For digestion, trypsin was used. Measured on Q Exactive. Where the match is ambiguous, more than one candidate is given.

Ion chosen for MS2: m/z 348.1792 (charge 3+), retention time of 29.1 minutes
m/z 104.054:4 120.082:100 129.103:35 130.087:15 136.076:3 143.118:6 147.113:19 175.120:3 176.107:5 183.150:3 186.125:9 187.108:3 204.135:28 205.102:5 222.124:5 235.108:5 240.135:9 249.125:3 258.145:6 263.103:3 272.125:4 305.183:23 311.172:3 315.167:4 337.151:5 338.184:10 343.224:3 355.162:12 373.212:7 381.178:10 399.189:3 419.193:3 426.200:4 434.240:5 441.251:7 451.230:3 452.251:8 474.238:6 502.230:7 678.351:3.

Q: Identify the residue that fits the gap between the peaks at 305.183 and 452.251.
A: The spacing comes out at 147.068. That corresponds to phenylalanine (F), residue mass 147.068.

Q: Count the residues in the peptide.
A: 9 residues in total.

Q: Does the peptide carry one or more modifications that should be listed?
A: No, nothing to report.

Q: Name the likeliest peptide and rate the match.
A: EKDFAFTGK
Chance of being right: 99%

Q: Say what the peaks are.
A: 147.113 = y1, 204.135 = y2, 305.183 = y3, 452.251 = y4, 258.145 = b2, 129.103 = y1-H2O, 130.087 = y1-NH3, 186.125 = y2-H2O, 187.108 = y2-NH3, 434.240 = y4-H2O, 240.135 = b2-H2O, 355.162 = b3-H2O, 502.230 = b4-H2O, 235.108 = int DF-CO, 249.125 = int FT, 263.103 = int DF, 120.082 = imm F